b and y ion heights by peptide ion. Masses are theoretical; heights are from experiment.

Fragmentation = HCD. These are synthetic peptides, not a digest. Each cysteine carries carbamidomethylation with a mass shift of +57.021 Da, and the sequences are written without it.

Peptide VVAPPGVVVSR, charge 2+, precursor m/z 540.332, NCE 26
199.144(16) = b2
270.181(8) = b3
357.219(4) = y7²⁺
405.745(100) = y8²⁺
441.264(24) = y9²⁺
460.288(1) = y4
616.378(1) = y6
713.430(16) = y7
810.483(18) = y8
881.520(16) = y9

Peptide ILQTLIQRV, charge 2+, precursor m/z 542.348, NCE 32
227.175(24) = b2
274.187(7) = y2
314.711(2) = y5²⁺
355.234(7) = b3
402.246(26) = y3
429.264(2) = y7²⁺
456.282(6) = b4
485.806(1) = y8²⁺
515.330(48) = y4
569.366(2) = b5
628.414(36) = y5
729.462(90) = y6
857.520(100) = y7
970.604(19) = y8

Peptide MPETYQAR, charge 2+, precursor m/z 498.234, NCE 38
175.119(14) = y1
229.101(5) = b2
246.156(7) = y2
358.143(7) = b3
374.215(10) = y3
432.714(14) = y7²⁺
537.278(29) = y4
638.326(100) = y5
767.368(98) = y6
864.421(76) = y7

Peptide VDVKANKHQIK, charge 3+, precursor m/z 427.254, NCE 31
147.113(19) = y1
215.103(25) = b2
260.197(8) = y2
263.161(13) = y4²⁺
314.171(2) = b3
327.208(2) = y5²⁺
384.230(2) = y6²⁺
388.255(7) = y3
419.748(12) = y7²⁺
483.796(48) = y8²⁺
510.783(3) = b9²⁺
513.303(4) = b5
525.314(24) = y4
533.330(46) = y9²⁺
567.325(4) = b10²⁺
590.844(100) = y10²⁺
653.409(5) = y5
767.452(9) = y6
838.489(25) = y7
966.584(5) = y8

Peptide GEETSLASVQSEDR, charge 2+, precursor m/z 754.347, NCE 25
175.119(7) = y1
187.071(28) = b2
290.146(8) = y2
316.114(16) = b3
417.162(16) = b4
419.188(6) = y3
502.754(1) = y9²⁺
504.194(10) = b5
506.221(30) = y4
596.794(4) = y11²⁺
617.278(19) = b6
634.279(44) = y5
661.315(5) = y12²⁺
688.315(14) = b7
733.348(26) = y6
775.347(4) = b8
820.380(90) = y7
874.415(4) = b9
891.417(100) = y8
1002.474(2) = b10
1004.501(31) = y9
1091.533(26) = y10
1192.580(14) = y11
1321.623(3) = y12

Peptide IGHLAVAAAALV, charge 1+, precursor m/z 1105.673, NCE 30
308.172(47) = b3
421.256(40) = b4
492.293(72) = b5
591.361(78) = b6
662.398(69) = b7
733.436(79) = b8
804.473(96) = b9
875.510(100) = b10
988.594(32) = b11

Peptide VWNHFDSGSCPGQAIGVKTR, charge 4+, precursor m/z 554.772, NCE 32
175.119(3) = y1
276.167(4) = y2
280.679(3) = y5²⁺
286.155(4) = b2
337.221(3) = y6²⁺
342.873(17) = y10³⁺
372.740(4) = y7²⁺
396.217(3) = y11³⁺
400.180(2) = b6²⁺
404.262(8) = y3
436.769(5) = y8²⁺
465.280(14) = y9²⁺
472.206(2) = b8²⁺
503.330(4) = y4
513.806(100) = y10²⁺
515.722(5) = b9²⁺
537.257(4) = b4
560.352(40) = y5
593.822(10) = y11²⁺
606.297(2) = y17³⁺
637.338(2) = y12²⁺
644.311(3) = y18³⁺
665.848(2) = y13²⁺
673.436(20) = y6
684.325(3) = b5
706.338(4) = y19³⁺
709.364(1) = y14²⁺
744.473(22) = y7
766.878(2) = y15²⁺
799.352(5) = b6
840.412(3) = y16²⁺
872.531(5) = y8
886.384(2) = b7
929.553(9) = y9
943.406(6) = b8
1026.605(7) = y10
1030.438(7) = b9
1190.468(2) = b10

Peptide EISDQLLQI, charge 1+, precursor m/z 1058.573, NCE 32
243.134(43) = b2
260.160(17) = y2
330.166(6) = b3
373.245(8) = y3
445.193(15) = b4
486.329(3) = y4
573.251(86) = b5
686.336(100) = b6
799.420(19) = b7
816.446(2) = y7
927.478(6) = b8

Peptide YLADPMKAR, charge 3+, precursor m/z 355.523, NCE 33
175.119(16) = y1
246.156(15) = y2
277.155(6) = b2
301.676(94) = y5²⁺
359.189(10) = y6²⁺
374.251(47) = y3
394.708(4) = y7²⁺
505.292(66) = y4
602.344(100) = y5
717.371(12) = y6
788.408(7) = y7

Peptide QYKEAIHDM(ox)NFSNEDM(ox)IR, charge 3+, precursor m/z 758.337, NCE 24
175.119(17) = y1
292.129(17) = b2
435.238(17) = y3
550.265(17) = y4
679.308(33) = y5
697.314(33) = b11²⁺
770.811(67) = y12²⁺
793.351(33) = y6
862.872(33) = y14²⁺
880.383(100) = y7
927.393(67) = y15²⁺
991.441(100) = y16²⁺
1027.451(33) = y8

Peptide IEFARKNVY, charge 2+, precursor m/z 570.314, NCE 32
182.081(12) = y1
243.134(51) = b2
281.150(7) = y2
309.174(2) = b5²⁺
373.221(2) = b6²⁺
390.202(3) = b3
430.243(24) = b7²⁺
449.251(37) = y7²⁺
479.777(21) = b8²⁺
513.772(32) = y8²⁺
523.287(2) = y4
617.341(10) = b5
679.389(7) = y5
745.436(14) = b6
750.426(23) = y6
859.478(15) = b7
897.494(100) = y7
958.547(4) = b8
1026.537(49) = y8

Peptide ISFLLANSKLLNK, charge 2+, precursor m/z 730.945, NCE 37
147.113(16) = y1
201.123(33) = b2
261.156(69) = y2
348.192(100) = b3
374.240(27) = y3
408.751(3) = y7²⁺
444.269(12) = y8²⁺
461.276(30) = b4
487.324(31) = y4
500.811(10) = y9²⁺
557.353(10) = y10²⁺
574.360(6) = b5
615.419(12) = y5
630.887(3) = y11²⁺
674.403(6) = y12²⁺
702.451(19) = y6
759.440(3) = b7
816.494(31) = y7
887.531(78) = y8
974.567(6) = b9
1000.615(60) = y9
1087.651(6) = b10
1113.699(16) = y10
1260.767(4) = y11
1347.799(3) = y12